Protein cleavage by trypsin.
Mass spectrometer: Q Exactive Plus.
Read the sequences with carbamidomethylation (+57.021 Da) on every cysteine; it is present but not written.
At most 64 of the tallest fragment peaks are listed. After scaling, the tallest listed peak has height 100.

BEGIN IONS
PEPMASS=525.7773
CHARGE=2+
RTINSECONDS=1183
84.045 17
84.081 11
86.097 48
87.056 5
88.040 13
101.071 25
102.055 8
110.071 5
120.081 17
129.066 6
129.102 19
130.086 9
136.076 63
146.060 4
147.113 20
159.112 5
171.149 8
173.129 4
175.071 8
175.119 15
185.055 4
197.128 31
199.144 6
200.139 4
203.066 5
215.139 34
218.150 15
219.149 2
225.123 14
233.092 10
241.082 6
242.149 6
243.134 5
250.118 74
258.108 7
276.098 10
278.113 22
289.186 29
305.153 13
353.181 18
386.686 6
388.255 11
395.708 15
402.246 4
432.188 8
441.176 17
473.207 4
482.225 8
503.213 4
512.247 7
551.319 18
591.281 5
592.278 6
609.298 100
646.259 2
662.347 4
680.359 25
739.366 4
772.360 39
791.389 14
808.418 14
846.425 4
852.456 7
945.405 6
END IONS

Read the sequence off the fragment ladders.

Since the precursor at m/z 525.7773 has charge 2+, its neutral mass is 1049.540 Da.

The y-ion series, read from the C-terminus, with a start of 19.018 (water plus a proton):
y1 147.113: +128.095 = K
y2 218.150: +71.037 = A
y3 289.186: +71.036 = A
y4 388.255: +99.069 = V
y5 551.319: +163.064 = Y
y6 680.359: +129.040 = E
y7 808.418: +128.059 = Q
Delta (MH+ - last y): 242.13 = perhaps E + L/I, or K + N (order unknown)

Together the steps give <gap 242.13>QEYVAAK, with each open stretch written as its mass.

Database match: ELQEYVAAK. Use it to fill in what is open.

The gap of 242.13 is EL, calculated 242.127.
Its calculated mass is 1049.539 Da, and the precursor gives 1049.540.

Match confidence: 0.99
Peak labels: 84.045: imm(E-18); 84.081: imm(K-17); 86.097: imm(L/I); 101.071: imm(Q); 102.055: a1; 129.102: y1-18; 130.086: y1-17; 136.076: imm(Y); 147.113: y1; 200.139: y2-18; 215.139: a2; 218.150: y2; 225.123: b2-18; 242.149: internal-VAA; 243.134: b2; 289.186: y3; 353.181: b3-18; 388.255: y4; 395.708: y7-18^2; 482.225: b4-18; 551.319: y5; 662.347: y6-18; 680.359: y6; 791.389: y7-17; 808.418: y7